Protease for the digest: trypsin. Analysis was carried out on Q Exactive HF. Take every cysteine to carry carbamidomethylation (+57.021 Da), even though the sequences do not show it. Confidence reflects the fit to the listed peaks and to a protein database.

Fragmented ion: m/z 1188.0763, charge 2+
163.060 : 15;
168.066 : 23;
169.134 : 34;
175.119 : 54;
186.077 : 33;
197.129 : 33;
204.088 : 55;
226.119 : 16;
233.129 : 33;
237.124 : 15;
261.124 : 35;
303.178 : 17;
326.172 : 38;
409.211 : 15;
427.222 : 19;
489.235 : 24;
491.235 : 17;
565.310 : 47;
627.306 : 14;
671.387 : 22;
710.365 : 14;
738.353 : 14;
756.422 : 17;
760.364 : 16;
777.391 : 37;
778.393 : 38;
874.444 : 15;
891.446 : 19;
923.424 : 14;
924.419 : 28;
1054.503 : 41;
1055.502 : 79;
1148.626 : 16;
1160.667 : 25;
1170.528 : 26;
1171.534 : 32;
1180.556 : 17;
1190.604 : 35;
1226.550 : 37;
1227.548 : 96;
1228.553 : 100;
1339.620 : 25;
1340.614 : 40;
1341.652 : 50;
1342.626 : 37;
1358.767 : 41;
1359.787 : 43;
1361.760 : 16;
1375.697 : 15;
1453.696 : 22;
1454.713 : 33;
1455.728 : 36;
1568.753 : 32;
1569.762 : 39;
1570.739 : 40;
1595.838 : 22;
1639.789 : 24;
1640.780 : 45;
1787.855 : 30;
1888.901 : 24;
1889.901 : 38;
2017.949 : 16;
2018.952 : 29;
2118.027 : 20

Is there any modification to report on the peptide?
No, none to report.

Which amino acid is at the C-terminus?
Arginine, i.e. R.

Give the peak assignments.
175.119	y1
565.310	y4
1054.503	y8
1340.614	y11 13C
326.172	internal PVE
777.391	y6
1226.550	y10
261.124	b2
233.129	a2
1339.620	y11
489.235	b4
891.446	y7
427.222	internal PVET
303.178	y2
760.364	y6-NH3
923.424	b8

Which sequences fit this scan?
#1 YPVETFADLLGDYNPDYVQR [very strong]

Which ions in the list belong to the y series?
y1, y2, y4, y6, y7, y8, y10 and y11.